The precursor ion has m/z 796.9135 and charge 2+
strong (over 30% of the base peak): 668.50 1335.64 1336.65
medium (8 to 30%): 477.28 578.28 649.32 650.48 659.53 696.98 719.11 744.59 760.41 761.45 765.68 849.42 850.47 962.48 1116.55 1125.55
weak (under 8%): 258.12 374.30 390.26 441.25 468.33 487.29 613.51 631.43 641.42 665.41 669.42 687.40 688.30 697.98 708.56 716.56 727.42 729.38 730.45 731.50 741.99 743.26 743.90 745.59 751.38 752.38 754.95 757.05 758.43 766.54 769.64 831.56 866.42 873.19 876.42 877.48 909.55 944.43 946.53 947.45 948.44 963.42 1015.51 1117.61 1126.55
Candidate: [Carbamidomethyl]-VTPLYIAEATSTGGR
Est. probability: 85%
Competing matches: other (prob. 15%)
Modified residues: carbamidomethylation on the N-terminus | Calculated mass: 1591.8206 Da | Precursor error: -5.1 ppm | Explained intensity: 63% | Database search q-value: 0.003 | From protein: Organic hydroperoxide resistance protein (ohr, Q88LR9) | Species: Pseudomonas putida
Annotated peaks: y4 (390.26); y5 (477.28); y6 (578.28); y7 (649.32); y9 (849.42); y10 (962.48); y11 (1125.55); y13 (1335.64); y13++ (668.50); y14++ (719.11); b2 (258.12); b4 (468.33); b5 (631.43); b6 (744.59); b9 (1015.51); b10 (1116.55); y8-H2O (760.41); y13-H2O++ (659.53); b6-NH3 (727.42); a6 (716.56); b6 isotope (745.59); y9 isotope (850.47); y10 isotope (963.42); b10 isotope (1117.61); y11 isotope (1126.55); y13 isotope (1336.65)

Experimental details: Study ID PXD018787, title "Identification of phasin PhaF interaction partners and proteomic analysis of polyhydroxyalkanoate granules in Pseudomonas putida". Biological source: Pseudomonas putida KT2440. The sample: strain: KT2440; material: PHA granules; medium: M63 nitrogen-limited minimal medium with 15 mM sodium octanoate; time: 24 hours; extract: sucrose gradient granule isolation. Enzyme used for proteolysis: trypsin. Which instrument and fragmentation? LTQ Orbitrap Velos and CID. Expect fragment mass errors of up to 0.5 m/z.